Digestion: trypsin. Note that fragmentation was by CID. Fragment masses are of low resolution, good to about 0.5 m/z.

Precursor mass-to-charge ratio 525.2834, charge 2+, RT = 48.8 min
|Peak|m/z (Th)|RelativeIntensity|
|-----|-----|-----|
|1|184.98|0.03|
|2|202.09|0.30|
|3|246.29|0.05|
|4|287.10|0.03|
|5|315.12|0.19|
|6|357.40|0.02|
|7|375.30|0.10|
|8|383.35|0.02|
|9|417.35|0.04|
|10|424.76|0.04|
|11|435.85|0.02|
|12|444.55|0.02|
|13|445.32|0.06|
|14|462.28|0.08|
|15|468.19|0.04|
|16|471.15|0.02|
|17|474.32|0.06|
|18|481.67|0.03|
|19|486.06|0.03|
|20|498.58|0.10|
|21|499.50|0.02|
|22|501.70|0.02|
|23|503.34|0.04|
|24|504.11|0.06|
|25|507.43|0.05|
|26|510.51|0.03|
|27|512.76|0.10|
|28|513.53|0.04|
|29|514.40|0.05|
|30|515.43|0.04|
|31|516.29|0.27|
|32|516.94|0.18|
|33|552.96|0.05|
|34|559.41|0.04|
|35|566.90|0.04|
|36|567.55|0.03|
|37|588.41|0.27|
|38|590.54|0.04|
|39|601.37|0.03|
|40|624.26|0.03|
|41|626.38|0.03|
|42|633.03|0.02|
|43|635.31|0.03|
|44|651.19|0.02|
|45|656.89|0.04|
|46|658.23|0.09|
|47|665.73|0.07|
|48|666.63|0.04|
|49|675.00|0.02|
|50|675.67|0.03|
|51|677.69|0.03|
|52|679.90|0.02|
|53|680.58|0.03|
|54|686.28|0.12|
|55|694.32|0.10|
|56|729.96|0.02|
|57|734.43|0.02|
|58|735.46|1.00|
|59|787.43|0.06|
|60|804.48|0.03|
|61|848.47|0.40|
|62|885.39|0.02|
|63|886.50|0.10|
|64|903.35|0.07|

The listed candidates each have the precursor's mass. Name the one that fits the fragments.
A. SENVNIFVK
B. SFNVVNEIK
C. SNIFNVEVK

Choose C, SNIFNVEVK. Count the b and y ions that match: 6 for A, 3 for B and 14 for C.

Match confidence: confident
Matched peaks: 735.46: y6; 848.47: y7; 202.09: b2; 516.29: parent-H2O 2+; 588.41: y5; 315.12: b3; 886.50: b8-NH3; 375.30: y3; 462.28: b4; 445.32: b4-NH3; 474.32: y4; 787.43: b7-NH3; 246.29: y2; 804.48: b7; 885.39: b8-H2O